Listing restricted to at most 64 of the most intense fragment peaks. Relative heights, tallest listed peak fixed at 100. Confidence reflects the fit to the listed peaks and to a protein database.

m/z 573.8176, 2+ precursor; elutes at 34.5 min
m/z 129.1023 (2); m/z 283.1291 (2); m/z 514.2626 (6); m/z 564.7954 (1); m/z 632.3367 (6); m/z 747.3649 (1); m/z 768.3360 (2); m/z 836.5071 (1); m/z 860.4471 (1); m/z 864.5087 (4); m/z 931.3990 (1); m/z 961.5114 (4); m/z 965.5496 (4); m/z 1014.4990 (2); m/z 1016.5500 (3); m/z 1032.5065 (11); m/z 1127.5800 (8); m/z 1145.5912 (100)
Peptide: GKPRQSPLTY
Posterior probability: 90%
Other contenders: none in contention
Modifications: none
Theoretical neutral mass: 1145.6193 Da
Error: +1.2 ppm
Intensity explained: 10%
Order not shown by the fragments: G1-K2, P3-L8
Fragment assignments: 283.1291 [y2] | 836.5071 [a8] | 864.5087 [b8] | 961.5114 [y8] | 965.5496 [b9]
Probable second peptide in the scan: ERIDTRNEL (2+), giving 514.2626 [b4] | 632.3367 [y5] | 747.3649 [y6] | 860.4471 [y7] | 1014.4990 [b8] | 1016.5500 [y8]

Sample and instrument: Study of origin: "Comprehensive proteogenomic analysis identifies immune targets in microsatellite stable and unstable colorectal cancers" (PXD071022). Species of origin: Homo sapiens. Conditions of this sample: material: primary tumor tissue (colon); clinical group: colorectal adenocarcinoma; extract: HLA class I peptides (W6/32 immunoprecipitation). Protease digestion: not performed. MS instrument: Orbitrap Ascend.